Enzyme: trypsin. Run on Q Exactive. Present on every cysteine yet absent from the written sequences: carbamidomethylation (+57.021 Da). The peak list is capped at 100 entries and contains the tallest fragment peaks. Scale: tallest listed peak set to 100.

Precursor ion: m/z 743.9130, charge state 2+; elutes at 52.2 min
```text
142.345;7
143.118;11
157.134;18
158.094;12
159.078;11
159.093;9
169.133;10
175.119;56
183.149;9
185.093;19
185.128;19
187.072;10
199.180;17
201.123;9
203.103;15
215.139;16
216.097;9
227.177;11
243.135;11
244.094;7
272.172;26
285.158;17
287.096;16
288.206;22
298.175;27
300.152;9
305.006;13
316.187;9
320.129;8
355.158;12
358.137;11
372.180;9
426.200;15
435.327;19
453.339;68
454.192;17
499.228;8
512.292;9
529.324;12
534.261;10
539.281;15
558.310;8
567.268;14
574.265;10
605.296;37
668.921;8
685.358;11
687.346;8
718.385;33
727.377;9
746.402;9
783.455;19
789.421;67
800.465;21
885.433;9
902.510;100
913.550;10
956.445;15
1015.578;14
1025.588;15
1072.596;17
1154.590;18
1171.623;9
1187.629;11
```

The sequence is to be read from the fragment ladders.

Precursor m/z 743.9130, charge 2+, neutral mass 1485.811 Da.

y series, read from the C-terminus, beginning at water plus a proton (19.018):
y1 175.119: +156.101 = R
y2 272.172: +97.053 = P
y4 529.324: +257.152 = tentatively E + K, or R + T, order unknown
y 800.465: +271.141 = tentatively D + R, order unknown
y 913.550: +113.085 = L/I
y 1171.623: +258.073 = perhaps E + E
Taking the last y ion from MH+ leaves 315.20 = a stretch that the mass alone does not identify

Start at 1.007 (a proton) and follow the b series from the N-terminus:
b2 203.103: +202.096 = tentatively A + M, or T + T, order unknown
b3 316.187: +113.084 = L/I
b5 574.265: +258.078 = perhaps E + E
b6 687.346: +113.081 = L/I

That gives [gap 202.096]L[gap 258.078]L[gap 271.141][gap 257.152]PR; these steps do not settle the rest. Read L as L or I.

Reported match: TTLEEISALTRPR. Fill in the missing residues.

TT accounts for the 202.096 gap (calc. 202.095).
EE accounts for the 258.078 gap (calc. 258.085).
SAL accounts for the 271.141 gap (calc. 271.153).
TR accounts for the 257.152 gap (calc. 257.149).
Whole peptide: calculated 1485.815 Da, measured 1485.811.

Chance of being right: 0.99
Peak labels:
m/z 175.119: y_1
m/z 272.172: y_2
m/z 529.324: y_4
m/z 800.465: y_7
m/z 913.550: y_8
m/z 1171.623: y_10
m/z 203.103: b_2
m/z 316.187: b_3
m/z 574.265: b_5
m/z 687.346: b_6
m/z 158.094: y_1-NH3
m/z 512.292: y_4-NH3
m/z 783.455: y_7-NH3
m/z 1025.588: y_9-NH3
m/z 1154.590: y_10-NH3
m/z 185.093: b_2-H2O
m/z 298.175: b_3-H2O